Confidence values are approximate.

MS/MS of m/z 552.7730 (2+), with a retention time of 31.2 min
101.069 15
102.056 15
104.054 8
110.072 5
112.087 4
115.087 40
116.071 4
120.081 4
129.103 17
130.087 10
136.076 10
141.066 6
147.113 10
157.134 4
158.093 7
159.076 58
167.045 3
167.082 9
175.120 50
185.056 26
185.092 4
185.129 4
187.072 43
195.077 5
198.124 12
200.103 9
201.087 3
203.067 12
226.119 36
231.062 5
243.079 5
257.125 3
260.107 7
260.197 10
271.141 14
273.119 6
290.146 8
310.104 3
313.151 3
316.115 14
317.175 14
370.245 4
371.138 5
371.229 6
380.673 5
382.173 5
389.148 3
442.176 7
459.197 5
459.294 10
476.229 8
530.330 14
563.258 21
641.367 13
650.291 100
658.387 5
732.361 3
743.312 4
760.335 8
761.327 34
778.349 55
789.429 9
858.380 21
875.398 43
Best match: DAEMQAAQLK (0.99)
Matched intensity: 29%; Cleavages seen: 7 of 9; Order not fixed by the main ion series: D1-A2, A7-Q8
Fragment ions:
102.056  imm E
104.054  imm M
129.103  y1-H2O
130.087  y1-NH3
147.113  y1
159.076  a2
187.072  b2
260.197  y2
271.141  internal QAA
316.115  b3
370.245  y3-H2O
371.138  internal EMQ-H2O
371.229  y3-NH3
389.148  internal EMQ
459.294  y4
530.330  y5
641.367  y6-NH3
658.387  y6
789.429  y7

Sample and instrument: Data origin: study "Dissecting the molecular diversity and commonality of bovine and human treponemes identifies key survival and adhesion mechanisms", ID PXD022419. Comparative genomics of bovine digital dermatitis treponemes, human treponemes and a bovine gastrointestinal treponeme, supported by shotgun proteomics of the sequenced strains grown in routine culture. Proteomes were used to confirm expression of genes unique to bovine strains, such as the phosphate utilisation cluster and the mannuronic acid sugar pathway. Conditions of this sample: material: cell pellet. Digestion of the proteins employed trypsin. MS instrument: Q Exactive.